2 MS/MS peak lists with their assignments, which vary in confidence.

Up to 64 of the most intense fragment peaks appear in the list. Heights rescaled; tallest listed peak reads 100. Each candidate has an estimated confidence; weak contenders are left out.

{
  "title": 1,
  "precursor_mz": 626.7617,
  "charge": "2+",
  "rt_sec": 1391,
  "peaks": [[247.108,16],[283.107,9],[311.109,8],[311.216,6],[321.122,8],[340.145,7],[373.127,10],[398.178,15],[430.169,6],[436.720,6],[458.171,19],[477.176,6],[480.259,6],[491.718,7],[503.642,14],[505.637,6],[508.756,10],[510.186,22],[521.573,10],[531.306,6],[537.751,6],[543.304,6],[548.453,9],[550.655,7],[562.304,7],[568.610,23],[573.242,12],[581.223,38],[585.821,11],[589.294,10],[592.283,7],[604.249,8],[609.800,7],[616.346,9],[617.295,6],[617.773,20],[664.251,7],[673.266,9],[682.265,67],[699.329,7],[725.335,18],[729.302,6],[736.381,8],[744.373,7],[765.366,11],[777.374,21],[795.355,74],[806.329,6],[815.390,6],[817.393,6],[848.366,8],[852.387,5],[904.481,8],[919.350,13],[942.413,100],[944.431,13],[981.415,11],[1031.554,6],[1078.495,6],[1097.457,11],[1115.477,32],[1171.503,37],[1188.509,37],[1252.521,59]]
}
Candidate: M[+15.9949]YFLTAHHC[+57.0215]G 0.99
What each peak is: 247.108 -> b2-CH4SO, 283.107 -> a2, 311.109 -> b2, 373.127 -> y3, 398.178 -> y7²⁺, 458.171 -> b3, 510.186 -> y4, 581.223 -> y5, 664.251 -> y6-H2O, 682.265 -> y6, 725.335 -> b6-H2O, 795.355 -> y7, 942.413 -> y8, 1252.521 -> p

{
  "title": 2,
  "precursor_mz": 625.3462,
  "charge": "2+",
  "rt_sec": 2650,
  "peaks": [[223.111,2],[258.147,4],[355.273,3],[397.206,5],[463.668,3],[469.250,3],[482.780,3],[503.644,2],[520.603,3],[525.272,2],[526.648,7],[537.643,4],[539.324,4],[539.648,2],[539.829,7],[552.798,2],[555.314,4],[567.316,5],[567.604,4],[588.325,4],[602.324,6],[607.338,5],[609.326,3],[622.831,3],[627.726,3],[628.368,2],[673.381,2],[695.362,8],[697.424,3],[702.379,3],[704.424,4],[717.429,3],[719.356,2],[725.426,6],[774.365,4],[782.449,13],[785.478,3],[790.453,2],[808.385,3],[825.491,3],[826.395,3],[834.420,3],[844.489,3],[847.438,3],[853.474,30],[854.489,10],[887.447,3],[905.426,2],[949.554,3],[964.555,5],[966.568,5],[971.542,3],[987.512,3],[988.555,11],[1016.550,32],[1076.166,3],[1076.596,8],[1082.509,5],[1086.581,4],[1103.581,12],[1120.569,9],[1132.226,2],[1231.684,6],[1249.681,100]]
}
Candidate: [+57.0215]-DIIRAVGAYSK 0.75; else D[+57.0215]IIRAVGAYSK 0.10
What each peak is (top candidate): 258.147 -> a2, 397.206 -> y3, 482.780 -> y9²⁺, 539.324 -> y10²⁺, 609.326 -> b5-NH3, 695.362 -> y7, 725.426 -> b6, 782.449 -> b7, 964.555 -> y9, 988.555 -> a9, 1016.550 -> b9, 1103.581 -> b10, 1249.681 -> p

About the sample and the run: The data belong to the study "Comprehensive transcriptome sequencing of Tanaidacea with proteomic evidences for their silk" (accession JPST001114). The sample under study is from Zeuxo ezoensis. Silk dissolved in 6 M guanidine hydrochloride, digested; 200 ng peptides analysed by LC-MS/MS on a timsTOF Pro. Proteolysis was carried out with trypsin. Acquired on timsTOF Pro.